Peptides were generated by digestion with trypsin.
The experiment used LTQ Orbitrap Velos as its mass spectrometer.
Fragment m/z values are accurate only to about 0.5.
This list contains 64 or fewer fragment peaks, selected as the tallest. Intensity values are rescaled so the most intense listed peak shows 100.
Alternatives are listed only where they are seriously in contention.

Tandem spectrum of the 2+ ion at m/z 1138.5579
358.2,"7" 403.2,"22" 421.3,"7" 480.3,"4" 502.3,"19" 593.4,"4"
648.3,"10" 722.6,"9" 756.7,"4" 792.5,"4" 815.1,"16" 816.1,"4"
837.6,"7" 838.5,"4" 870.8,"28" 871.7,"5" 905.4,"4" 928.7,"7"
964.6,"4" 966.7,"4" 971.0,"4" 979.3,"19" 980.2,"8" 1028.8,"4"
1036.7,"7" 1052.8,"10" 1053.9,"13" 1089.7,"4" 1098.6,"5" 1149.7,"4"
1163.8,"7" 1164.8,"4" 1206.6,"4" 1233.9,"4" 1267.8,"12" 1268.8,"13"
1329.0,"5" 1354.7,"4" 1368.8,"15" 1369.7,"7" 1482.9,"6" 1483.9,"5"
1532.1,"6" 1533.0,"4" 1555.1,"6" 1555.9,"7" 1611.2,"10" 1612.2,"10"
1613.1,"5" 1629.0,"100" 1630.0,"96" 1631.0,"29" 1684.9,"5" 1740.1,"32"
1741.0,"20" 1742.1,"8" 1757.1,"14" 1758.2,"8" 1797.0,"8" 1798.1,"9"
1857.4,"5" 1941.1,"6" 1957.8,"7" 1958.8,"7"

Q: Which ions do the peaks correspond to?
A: b3-18 = 403.2, b3 = 421.3, y4 = 480.3, b4-18 = 502.3, y5 = 593.4, b5 = 648.3, y6 = 722.6, y14(2+) = 815.1, y7 = 837.6, y7 iso1 = 838.5, y16(2+) = 928.7, y17(2+) = 979.3, y18(2+) = 1028.8, y9 = 1052.8, y10-17 = 1163.8, y10-17 iso1 = 1164.8, b10-18 = 1206.6, y11 = 1267.8, y12 = 1368.8, y12 iso1 = 1369.7, b13 = 1555.1, b13 iso1 = 1555.9, y14 = 1629.0, y14 iso1 = 1630.0, y15-17 = 1740.1, y15-17 iso1 = 1741.0, y15 = 1757.1, y15 iso1 = 1758.2, b15 = 1797.0, b15 iso1 = 1798.1

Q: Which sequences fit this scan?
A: [+57.0215]-YVTVQPYTSQSKDEIGFEK, highly likely